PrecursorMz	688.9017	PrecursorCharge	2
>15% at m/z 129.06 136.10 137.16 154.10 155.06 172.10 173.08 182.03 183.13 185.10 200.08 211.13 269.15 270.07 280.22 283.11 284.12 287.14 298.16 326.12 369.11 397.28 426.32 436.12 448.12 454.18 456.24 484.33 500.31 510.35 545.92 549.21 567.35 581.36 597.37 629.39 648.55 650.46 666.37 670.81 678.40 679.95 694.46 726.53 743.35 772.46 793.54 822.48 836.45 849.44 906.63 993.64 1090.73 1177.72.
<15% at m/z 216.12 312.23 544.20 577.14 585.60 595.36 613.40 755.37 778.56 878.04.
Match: QASPSIVIALAGNK[Label:13C(6)15N(2)] [very high]
Mods: a heavy SILAC label on K14 | Monoisotopic mass: 1375.7915 Da | Intensity explained: 56% | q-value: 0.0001 | Species: Homo sapiens
What each peak is: 155.06 is y1; 269.15 is y2; 326.12 is y3; 397.28 is y4; 510.35 is y5; 581.36 is y6; 694.46 is y7; 793.54 is y8; 906.63 is y9; 993.64 is y10; 1090.73 is y11; 545.92 is y11 2+; 1177.72 is y12; 200.08 is b2; 287.14 is b3; 182.03 is b2-H2O; 183.13 is b2-NH3; 454.18 is b5-NH3; 567.35 is b6-NH3; 666.37 is b7-NH3; 778.56 is b8-H2O; 849.44 is b9-H2O; 172.10 is a2; 679.95 is prec-H2O 2+

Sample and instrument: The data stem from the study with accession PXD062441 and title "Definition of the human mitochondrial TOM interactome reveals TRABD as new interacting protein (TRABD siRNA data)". Taxon: Homo sapiens. Conditions of this sample: strain: HEK293 Flp-In T-REx; material: whole cell lysate; medium: SILAC DMEM high glucose with 10% dialyzed FBS; time: 72 h after siRNA transfection; silac mix: TRABD siRNA versus non-targeting siRNA. Enzyme: trypsin. Acquisition details: instrument Orbitrap Ascend, fragmentation HCD. Low-resolution MS/MS; allow 0.5 m/z on fragment masses.